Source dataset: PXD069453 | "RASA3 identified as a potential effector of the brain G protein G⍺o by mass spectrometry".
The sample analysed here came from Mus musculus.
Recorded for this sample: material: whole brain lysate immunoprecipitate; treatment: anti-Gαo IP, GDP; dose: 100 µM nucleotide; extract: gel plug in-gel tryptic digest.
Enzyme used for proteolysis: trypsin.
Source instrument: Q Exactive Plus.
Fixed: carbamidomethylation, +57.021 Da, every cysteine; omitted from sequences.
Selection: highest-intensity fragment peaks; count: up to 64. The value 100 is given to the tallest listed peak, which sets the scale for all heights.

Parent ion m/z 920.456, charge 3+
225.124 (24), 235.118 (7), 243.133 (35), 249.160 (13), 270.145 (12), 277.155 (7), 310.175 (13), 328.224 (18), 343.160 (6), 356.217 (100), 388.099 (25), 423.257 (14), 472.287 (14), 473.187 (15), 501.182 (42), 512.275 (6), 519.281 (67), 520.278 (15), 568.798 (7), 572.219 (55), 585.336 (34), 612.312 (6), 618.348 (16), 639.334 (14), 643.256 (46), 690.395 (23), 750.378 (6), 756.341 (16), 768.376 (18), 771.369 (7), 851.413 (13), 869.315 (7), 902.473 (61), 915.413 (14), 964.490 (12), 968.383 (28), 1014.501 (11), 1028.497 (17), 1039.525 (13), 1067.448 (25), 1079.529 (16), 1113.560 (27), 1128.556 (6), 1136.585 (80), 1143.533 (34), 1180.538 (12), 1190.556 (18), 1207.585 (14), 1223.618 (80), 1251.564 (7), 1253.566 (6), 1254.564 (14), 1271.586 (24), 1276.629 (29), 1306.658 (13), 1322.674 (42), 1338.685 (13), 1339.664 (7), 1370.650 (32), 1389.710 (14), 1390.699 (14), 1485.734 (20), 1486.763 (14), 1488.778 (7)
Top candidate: APTIEQMKDVYIVQDLM[Oxidation]ETDLYK
ID confidence: very strong, 99%
PTMs: oxidation on M17 | Formula: C122H195N27O41S2 | Share of listed intensity explained: 29% | Backbone bonds with an ion: 15 of 22 | Order not fixed by the main ion series: A1-T3, I4-E5, Q6-M7, K8-D9, T19-D20, Y22-K23
What each peak is: y9+ (1143.533); y11+ (1370.650); b11+ (1276.629); b10+ (1113.560); y10+ (1271.586); y6+ (768.376); y8+ (1028.497); y9-CH4SO+ (1079.529); y4-H2O+ (520.278); y10-NH3+ (1254.564); y3+ (423.257); y10-CH4SO+ (1207.585); y5+ (639.334); b12+ (1389.710); y7+ (915.413); y11-CH4SO+ (1306.658); y7-CH4SO+ (851.413); y2+ (310.175); b3+ (270.145); y19-NH3++ (1180.538); b9+ (1014.501); b7+ (771.369); b13+ (1488.778); y6-H2O+ (750.378); b5+ (512.275); internal VQD (343.160); y10-H2O+ (1253.566)